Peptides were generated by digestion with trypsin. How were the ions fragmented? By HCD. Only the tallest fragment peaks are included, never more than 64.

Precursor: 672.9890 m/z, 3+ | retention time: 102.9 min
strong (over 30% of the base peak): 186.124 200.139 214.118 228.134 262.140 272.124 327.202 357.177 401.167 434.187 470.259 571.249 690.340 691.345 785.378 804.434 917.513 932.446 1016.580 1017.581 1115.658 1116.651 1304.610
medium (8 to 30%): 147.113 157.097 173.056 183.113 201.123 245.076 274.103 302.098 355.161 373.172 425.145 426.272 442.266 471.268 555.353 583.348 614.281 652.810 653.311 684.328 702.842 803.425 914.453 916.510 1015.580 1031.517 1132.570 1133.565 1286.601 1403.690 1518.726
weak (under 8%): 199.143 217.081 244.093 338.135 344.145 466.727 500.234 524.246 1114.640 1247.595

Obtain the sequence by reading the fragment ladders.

The uncharged mass of the precursor at m/z 672.9890 (3+) is 2015.945 Da.

y-ion series, C-terminus onward, starting at 19.018 (water plus a proton):
y1 147.113: +128.095 = K
y2 262.140: +115.027 = D
y4 434.187: +172.047 = a gap, perhaps D + G
y5 571.249: +137.062 = H
y6 684.328: +113.079 = L/I
y7 785.378: +101.050 = T
y8 932.446: +147.068 = F
y9 1031.517: +99.071 = V
y10 1132.570: +101.053 = T
y11 1247.595: +115.025 = D
y12 1304.610: +57.015 = G
y13 1403.690: +99.080 = V
Remainder from the last y ion to MH+: 613.26 = an unresolved gap

For the b series, read from the N-terminus and start from a proton (1.007):
b(n) 157.097: +156.090 = a gap, perhaps R, or G + V
b(n) 272.124: +115.027 = D
b(n) 401.167: +129.043 = E
b(n) 500.234: +99.067 = V
b(n) 614.281: +114.047 = N

These singly charged ions give only part of the sequence: <156.090>DEVNVGDTVFTLH<172.047>DK. Mass does not tell L from I, so L stands for either.

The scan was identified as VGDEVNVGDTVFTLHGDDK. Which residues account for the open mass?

156.090 = VG (calculated 156.090)
172.047 = GD (calculated 172.048)
Calculated mass 2015.944 Da; observed 2015.945 Da.

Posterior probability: 0.99
Identified fragments: 147.113 y1; 157.097 b2; 262.140 y2; 272.124 b3; 274.103 GDT internal; 302.098 GDE internal; 344.145 DEV internal; 373.172 a4; 401.167 b4; 425.145 HGDD internal; 434.187 y4; 466.727 y8++; 500.234 b5; 571.249 y5; 614.281 b6; 652.810 y12++; 653.311 y12++ M+1; 684.328 y6; 785.378 y7; 932.446 y8; 1031.517 y9; 1132.570 y10; 1133.565 y10 M+1; 1247.595 y11; 1286.601 y12-H2O; 1304.610 y12; 1403.690 y13
Apparently also in the isolation window: NIVVIIPSTTER [z=2] - 228.134 b2; 327.202 b3; 426.272 b4; 690.340 y6; 803.425 y7; 916.510 y8; 1015.580 y9; 1114.640 y10